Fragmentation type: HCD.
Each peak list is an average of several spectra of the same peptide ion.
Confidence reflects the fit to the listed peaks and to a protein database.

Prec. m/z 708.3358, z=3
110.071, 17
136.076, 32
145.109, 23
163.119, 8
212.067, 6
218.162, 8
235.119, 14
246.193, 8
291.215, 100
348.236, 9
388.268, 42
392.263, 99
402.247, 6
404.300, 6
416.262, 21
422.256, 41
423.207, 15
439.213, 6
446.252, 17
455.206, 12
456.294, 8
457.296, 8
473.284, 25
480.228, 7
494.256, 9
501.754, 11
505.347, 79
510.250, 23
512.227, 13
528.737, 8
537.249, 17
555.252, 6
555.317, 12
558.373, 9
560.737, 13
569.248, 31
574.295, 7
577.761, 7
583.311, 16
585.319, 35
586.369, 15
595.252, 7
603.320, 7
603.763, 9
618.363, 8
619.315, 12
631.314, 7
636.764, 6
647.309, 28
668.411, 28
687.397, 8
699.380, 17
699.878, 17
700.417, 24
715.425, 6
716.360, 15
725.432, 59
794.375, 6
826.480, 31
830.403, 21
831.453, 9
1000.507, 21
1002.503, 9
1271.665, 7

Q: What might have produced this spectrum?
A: [+144.1021]-M[+15.9949]FAHFDNNC[+57.0215]TGYLTK[+144.1021]
Confidence: secure

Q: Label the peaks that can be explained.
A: 291.215 is y1 +K[+144.1021] | 392.263 is y2 +T | 505.347 is y3 +L | 668.411 is y4 +Y | 725.432 is y5 +G | 826.480 is y6 +T | 439.213 is b2 +[+144.1021]-M[+15.9949]F | 510.250 is b3 +A | 647.309 is b4 +H | 794.375 is b5 +F | 455.206 is b6 2+ +D | 512.227 is b7 2+ +N | 569.248 is b8 2+ +N | 446.252 is b3-CH4SO | 583.311 is b4-CH4SO | 560.737 is b8-NH3 2+ | 619.315 is a4 | 110.071 is H immonium | 136.076 is Y immonium | 145.109 is whole tag